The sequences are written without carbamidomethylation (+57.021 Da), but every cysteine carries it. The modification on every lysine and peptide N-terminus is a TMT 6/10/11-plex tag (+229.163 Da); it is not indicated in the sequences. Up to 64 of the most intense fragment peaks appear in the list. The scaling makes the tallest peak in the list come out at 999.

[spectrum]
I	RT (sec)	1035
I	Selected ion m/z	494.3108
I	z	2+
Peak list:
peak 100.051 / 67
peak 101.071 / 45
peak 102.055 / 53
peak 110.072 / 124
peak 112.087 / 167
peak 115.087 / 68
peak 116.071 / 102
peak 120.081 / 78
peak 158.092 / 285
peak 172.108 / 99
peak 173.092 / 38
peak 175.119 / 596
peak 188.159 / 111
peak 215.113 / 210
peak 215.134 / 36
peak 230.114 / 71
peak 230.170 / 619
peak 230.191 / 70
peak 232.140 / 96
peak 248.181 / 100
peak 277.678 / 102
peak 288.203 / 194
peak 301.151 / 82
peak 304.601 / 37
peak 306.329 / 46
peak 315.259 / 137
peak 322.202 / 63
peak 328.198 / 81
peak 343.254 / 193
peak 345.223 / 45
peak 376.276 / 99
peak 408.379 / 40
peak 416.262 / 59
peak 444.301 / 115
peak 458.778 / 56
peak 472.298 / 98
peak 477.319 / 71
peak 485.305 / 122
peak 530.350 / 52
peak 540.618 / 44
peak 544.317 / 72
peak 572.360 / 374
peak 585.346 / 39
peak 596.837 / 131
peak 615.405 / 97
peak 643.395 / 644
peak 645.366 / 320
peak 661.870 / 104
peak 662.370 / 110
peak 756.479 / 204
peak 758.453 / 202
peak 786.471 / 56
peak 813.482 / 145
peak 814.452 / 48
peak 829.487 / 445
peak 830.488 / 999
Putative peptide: LTQALGR (prob. 0.99)
Calculated mass: 986.6076 Da
Precursor error: -0.5 ppm
Matched intensity: 53%
Bonds covered: 6 of 6
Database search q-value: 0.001
Species: Gallus gallus
Neutral mass: 986.607 Da
Fragment ions: immonium Q (101.071), immonium R-NH3 (112.087), y1-NH3+ (158.092), y1+ (175.119), y2-NH3+ (215.113), int. TQ (230.114), intact tag (230.170), y2+ (232.140), int. TQA (301.151), a1+ (315.259), y3-NH3+ (328.198), b1+ (343.254), y3+ (345.223), y4+ (416.262), b2+ (444.301), prec-H2O++ (485.305), y5+ (544.317), b3+ (572.360), a4+ (615.405), b4+ (643.395), y6+ (645.366), b5+ (756.479)

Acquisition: The biological source of the sample is Gallus gallus. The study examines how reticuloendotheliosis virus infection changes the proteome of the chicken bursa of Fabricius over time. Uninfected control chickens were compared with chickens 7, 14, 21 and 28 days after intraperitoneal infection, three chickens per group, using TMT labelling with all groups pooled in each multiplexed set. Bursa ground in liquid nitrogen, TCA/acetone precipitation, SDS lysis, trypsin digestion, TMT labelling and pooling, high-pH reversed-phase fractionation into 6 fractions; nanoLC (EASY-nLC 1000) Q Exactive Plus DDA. The protein sample was treated with trypsin for digestion. These are HCD spectra acquired on Q Exactive Plus.